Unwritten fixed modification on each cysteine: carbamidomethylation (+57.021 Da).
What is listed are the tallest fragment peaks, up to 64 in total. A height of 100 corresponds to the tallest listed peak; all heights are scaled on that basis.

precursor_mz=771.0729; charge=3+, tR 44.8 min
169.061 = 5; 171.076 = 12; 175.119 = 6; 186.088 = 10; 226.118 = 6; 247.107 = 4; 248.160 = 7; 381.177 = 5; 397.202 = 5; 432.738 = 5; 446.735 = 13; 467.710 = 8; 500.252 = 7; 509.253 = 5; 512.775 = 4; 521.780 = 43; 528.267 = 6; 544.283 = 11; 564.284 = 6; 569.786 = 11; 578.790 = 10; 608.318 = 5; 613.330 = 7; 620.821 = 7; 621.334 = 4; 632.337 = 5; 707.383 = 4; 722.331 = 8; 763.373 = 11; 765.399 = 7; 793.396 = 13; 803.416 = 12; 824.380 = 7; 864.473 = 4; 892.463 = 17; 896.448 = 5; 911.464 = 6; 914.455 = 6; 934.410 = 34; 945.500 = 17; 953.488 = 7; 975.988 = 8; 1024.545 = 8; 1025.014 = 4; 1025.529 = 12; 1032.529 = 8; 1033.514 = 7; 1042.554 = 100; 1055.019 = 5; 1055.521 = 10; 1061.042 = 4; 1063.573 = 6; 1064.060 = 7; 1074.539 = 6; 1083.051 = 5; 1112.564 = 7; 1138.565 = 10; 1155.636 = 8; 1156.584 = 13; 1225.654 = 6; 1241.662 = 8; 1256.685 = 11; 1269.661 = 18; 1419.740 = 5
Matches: {"GQPREPQVYTLPPSRDELTK": 0.99}
PTMs: none; Precursor error: +0.0 ppm; Share of listed intensity explained: 66%; Measured neutral mass: 2310.197 Da; Stretches of unproven order: G1-Q2, P3-Q7, P13-D16
Identified fragments:
1042.55,y9
521.78,y9 2+
1269.66,b11
945.50,y8
892.46,b8
1156.58,b10
793.40,b7
446.74,b8 2+
1025.53,y9-NH3
569.79,b10-H2O 2+
1256.69,y11
1055.52,b9
186.09,b2
1138.57,b10-H2O
578.79,b10 2+
1024.55,y9-H2O
1241.66,a11
1155.64,y10
975.99,b17 2+
1032.53,b18 2+
248.16,y2
765.40,p-NH3 3+
528.27,b9 2+
226.12,internal-QP
1074.54,b19-NH3 2+
911.46,b16 2+
1063.57,y18 2+
169.06,b2-NH3
397.20,b7 2+
1083.05,b19 2+
608.32,internal-PREPQ
1419.74,y12
512.78,y9-H2O 2+
864.47,a8
707.38,internal-PREPQV

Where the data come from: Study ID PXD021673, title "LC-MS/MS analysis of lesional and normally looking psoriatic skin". The specimen is from Homo sapiens. Experimental condition: material: healthy skin; clinical group: healthy volunteer. Digest: trypsin. Fragmentation by HCD; spectra measured on Q Exactive.